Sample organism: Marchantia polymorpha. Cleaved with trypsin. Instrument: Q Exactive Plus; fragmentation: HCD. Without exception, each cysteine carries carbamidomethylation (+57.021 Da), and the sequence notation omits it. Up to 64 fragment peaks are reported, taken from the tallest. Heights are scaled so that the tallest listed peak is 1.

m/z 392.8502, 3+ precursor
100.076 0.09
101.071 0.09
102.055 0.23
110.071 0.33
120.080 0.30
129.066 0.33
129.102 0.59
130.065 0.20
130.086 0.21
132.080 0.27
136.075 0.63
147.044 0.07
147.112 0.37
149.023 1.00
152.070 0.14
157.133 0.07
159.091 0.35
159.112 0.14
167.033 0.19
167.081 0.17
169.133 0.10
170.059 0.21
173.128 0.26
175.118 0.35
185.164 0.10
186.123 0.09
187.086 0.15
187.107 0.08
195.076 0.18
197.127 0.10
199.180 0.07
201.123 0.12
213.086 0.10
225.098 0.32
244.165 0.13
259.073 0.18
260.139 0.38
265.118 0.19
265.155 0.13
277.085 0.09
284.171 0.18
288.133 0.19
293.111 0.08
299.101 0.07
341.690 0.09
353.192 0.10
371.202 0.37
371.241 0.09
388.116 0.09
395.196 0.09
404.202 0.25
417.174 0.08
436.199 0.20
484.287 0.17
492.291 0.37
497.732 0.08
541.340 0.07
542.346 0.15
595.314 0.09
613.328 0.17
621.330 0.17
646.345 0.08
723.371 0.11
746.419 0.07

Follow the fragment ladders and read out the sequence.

Precursor m/z 392.8502 at 3+ works out to 1175.529 Da neutral mass.

y series (read from the C-terminus; start 19.018, water plus a proton):
y1 147.112: +128.094 = K
y2 284.171: +137.059 = H
y3 371.202: +87.031 = S
y4 484.287: +113.085 = L/I
y5 613.328: +129.041 = E
Delta (MH+ - last y): 563.21 = a gap (residues unknown)

b series read N-terminus first; origin at a proton (1.007):
b2 288.133: +287.126 = perhaps M + R, or T + W (order unknown)
b3 417.174: +129.041 = E

Across the two ladders, b 417.174 to the complement of y 613.328: 147.04 = M(+15.99)

These steps get as far as [gap 287.126]EM(ox)ELSHK, leaving the gaps open. Each L may be isoleucine.

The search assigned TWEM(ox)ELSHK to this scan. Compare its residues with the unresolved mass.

The gap of 287.126 is TW, calculated 287.127.
The whole peptide comes to 1175.528 Da, against 1175.529 measured.

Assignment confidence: firm, 99%
Fragment annotation: 147.112 -> y1 | 284.171 -> y2 | 371.202 -> y3 | 484.287 -> y4 | 613.328 -> y5 | 288.133 -> b2 | 417.174 -> b3 | 129.102 -> y1-H2O | 130.086 -> y1-NH3 | 353.192 -> y3-H2O | 595.314 -> y5-H2O | 436.199 -> y7-H2O 2+ | 260.139 -> a2 | 102.055 -> imm E | 110.071 -> imm H | 159.091 -> imm W